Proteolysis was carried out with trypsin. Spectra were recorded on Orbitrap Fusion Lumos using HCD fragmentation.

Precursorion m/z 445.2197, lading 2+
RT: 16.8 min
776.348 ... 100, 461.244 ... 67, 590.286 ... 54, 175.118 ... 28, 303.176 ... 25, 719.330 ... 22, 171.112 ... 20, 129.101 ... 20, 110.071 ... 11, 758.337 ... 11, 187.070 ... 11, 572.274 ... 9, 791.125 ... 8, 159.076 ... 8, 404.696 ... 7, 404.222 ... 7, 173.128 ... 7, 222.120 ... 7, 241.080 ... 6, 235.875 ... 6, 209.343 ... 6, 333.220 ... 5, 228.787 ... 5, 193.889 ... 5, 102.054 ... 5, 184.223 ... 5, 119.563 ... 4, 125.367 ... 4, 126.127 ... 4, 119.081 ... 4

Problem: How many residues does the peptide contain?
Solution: The peptide is 9 residues long.

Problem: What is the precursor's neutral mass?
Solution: Take the m/z, subtract 1.00728, multiply what remains by 2, and you get 888.425 Da.

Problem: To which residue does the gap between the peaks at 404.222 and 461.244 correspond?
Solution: The gap equals 57.022 and corresponds to glycine (G), which has a residue mass of 57.021.

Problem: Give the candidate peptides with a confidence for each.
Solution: {"LGEEGTGAR": "confident, 99%"}

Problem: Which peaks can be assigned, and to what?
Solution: 175.118: y1, 303.176: y3, 404.222: y4, 461.244: y5, 590.286: y6, 719.330: y7, 776.348: y8, 171.112: b2, 222.120: y5-H2O²⁺, 572.274: y6-H2O, 758.337: y8-H2O, 159.076: int GT, 187.070: int GE, 102.054: immonium E

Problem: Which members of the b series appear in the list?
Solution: b2.

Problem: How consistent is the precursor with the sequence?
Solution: From the calculated m/z, 445.2223, an error of -5.9 ppm follows.

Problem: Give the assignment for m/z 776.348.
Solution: Assignment for m/z 776.348: y8, i.e. the last 8 residues (GEEGTGAR), charge 1+.